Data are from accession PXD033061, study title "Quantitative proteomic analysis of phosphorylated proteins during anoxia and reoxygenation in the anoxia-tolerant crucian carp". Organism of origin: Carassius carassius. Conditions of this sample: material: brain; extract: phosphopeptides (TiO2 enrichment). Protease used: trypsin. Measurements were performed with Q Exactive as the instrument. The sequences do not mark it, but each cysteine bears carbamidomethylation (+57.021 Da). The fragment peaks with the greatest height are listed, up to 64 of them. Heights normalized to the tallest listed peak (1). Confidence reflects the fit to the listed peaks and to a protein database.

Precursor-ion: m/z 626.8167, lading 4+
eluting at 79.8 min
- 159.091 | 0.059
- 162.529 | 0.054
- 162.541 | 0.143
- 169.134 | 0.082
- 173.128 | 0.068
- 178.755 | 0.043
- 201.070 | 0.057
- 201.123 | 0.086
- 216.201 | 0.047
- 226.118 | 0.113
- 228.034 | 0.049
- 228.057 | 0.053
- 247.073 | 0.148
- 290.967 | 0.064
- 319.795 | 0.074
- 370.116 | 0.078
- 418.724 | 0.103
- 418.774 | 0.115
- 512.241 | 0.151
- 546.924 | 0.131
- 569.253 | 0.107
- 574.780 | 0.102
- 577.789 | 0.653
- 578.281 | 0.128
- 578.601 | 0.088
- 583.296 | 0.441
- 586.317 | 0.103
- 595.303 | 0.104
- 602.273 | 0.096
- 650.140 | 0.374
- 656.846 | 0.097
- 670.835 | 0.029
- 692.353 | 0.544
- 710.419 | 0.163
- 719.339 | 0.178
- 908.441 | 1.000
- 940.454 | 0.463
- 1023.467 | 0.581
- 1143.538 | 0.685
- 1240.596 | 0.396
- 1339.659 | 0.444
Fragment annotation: 173.13 = y3^2 +VVK; 710.42 = y7; 583.30 = y11^2; 1143.54 = b9; 1240.60 = b10 +P; 1339.66 = b11 +V; 574.78 = y11-17^2; 512.24 = b4-17; 1023.47 = b18-17^2; 159.09 = imm(W)
Peptide matches:
  DRKEWADLEPVPQDDGPNPVVK - tentative
Observed mass: 2503.238 Da